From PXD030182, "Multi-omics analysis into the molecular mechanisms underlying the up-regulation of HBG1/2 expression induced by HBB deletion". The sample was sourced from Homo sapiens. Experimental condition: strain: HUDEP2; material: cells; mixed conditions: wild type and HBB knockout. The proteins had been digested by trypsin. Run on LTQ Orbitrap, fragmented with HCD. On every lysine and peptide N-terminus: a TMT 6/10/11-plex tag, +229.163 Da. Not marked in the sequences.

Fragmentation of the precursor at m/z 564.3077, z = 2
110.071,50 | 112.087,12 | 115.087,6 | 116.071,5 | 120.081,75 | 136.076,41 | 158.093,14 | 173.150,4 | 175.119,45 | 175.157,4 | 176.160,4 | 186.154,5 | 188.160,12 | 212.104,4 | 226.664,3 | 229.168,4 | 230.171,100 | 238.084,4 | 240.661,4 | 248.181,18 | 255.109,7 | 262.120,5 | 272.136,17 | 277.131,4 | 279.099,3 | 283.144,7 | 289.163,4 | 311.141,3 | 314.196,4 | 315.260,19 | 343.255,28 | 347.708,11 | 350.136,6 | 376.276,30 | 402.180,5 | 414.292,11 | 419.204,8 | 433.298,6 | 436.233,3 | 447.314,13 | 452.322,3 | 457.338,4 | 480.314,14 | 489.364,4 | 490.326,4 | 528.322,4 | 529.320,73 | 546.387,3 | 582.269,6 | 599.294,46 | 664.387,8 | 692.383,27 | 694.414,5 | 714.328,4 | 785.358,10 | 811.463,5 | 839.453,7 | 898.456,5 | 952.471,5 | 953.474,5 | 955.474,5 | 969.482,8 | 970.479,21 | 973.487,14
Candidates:
1. LADYFNR	0.99
PTMs: only the fixed ones
Calculated monoisotopic mass: 1126.5974 Da
Precursor error: +3.1 ppm
Share of listed intensity explained: 65%
Bonds covered: 6 of 6
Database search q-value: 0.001
From protein: Ubiquitin carboxyl-terminal hydrolase 8 (USP8, P40818)
Position in protein: 801-807
Specificity: one end was not made by the enzyme
Stretches of unproven order: none
Matched peaks:
110.071,50 ? | 112.087,12 R-17 immonium | 115.087,6 ? | 116.071,5 ? | 120.081,75 F immonium | 136.076,41 Y immonium | 158.093,14 y1-17 | 173.150,4 ? | 175.119,45 y1 | 175.157,4 ? | 176.160,4 ? | 186.154,5 ? | 188.160,12 ? | 212.104,4 ? | 226.664,3 ? | 229.168,4 ? | 230.171,100 intact tag | 238.084,4 ? | 240.661,4 ? | 248.181,18 ? | 255.109,7 ? | 262.120,5 int FN | 272.136,17 y2-17 | 277.131,4 ? | 279.099,3 int DY | 283.144,7 int YF-28 | 289.163,4 y2 | 311.141,3 int YF | 314.196,4 ? | 315.260,19 a1 | 343.255,28 b1 | 347.708,11 ? | 350.136,6 int ADY | 376.276,30 ? | 402.180,5 ? | 414.292,11 b2 | 419.204,8 y3-17 | 433.298,6 ? | 436.233,3 y3 | 447.314,13 ? | 452.322,3 ? | 457.338,4 ? | 480.314,14 ? | 489.364,4 ? | 490.326,4 ? | 528.322,4 ? | 529.320,73 b3 | 546.387,3 ? | 582.269,6 y4-17 | 599.294,46 y4 | 664.387,8 a4 | 692.383,27 b4 | 694.414,5 ? | 714.328,4 y5 | 785.358,10 y6 | 811.463,5 ? | 839.453,7 b5 | 898.456,5 ? | 952.471,5 ? | 953.474,5 ? | 955.474,5 ? | 969.482,8 ? | 970.479,21 ? | 973.487,14 ?